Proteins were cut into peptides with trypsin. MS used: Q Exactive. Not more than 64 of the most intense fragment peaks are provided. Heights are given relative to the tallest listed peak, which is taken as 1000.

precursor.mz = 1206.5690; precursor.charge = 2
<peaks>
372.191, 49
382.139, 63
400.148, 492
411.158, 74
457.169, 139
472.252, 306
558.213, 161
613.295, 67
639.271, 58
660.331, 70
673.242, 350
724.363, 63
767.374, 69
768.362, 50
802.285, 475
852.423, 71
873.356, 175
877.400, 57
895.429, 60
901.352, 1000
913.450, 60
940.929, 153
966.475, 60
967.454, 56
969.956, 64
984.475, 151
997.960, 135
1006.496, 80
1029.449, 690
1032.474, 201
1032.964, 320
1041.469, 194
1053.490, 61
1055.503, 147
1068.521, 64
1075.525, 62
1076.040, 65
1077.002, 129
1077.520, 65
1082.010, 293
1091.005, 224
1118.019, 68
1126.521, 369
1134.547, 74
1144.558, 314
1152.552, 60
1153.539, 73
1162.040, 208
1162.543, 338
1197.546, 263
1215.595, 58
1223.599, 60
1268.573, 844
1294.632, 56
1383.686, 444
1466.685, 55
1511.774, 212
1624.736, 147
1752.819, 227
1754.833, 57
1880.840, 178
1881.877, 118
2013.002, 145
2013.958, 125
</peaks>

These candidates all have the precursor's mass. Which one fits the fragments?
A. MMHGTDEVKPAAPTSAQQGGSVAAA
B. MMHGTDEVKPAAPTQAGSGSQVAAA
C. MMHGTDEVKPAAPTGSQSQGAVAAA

Option: A; peptide: MMHGTDEVKPAAPTSAQQGGSVAAA.

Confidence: 99%
Assigned peaks: 901.352 = b8; 1268.573 = b12; 1029.449 = b9; 400.148 = b3; 802.285 = b7; 1383.686 = y16; 673.242 = b6; 1162.543 = b24++ iso1; 1032.964 = b21-NH3++; 1144.558 = y13; 1082.010 = b22-H2O++; 1197.546 = b11; 1752.819 = b17; 1091.005 = b22++; 1511.774 = y17; 1162.040 = b24++; 1032.474 = b21-H2O++; 1041.469 = b21++; 1880.840 = b18; 873.356 = a8; 558.213 = b5; 940.929 = b18++; 1624.736 = b16; 2013.002 = y22; 457.169 = b4; 997.960 = b20++; 1153.539 = b24-NH3++; 660.331 = y8; 1118.019 = b23-NH3++; 613.295 = int. PTSAQQ; 969.956 = y21-NH3++; 382.139 = b3-H2O; 1075.525 = y23++; 1215.595 = y14; 1466.685 = b14; 768.362 = b15-H2O++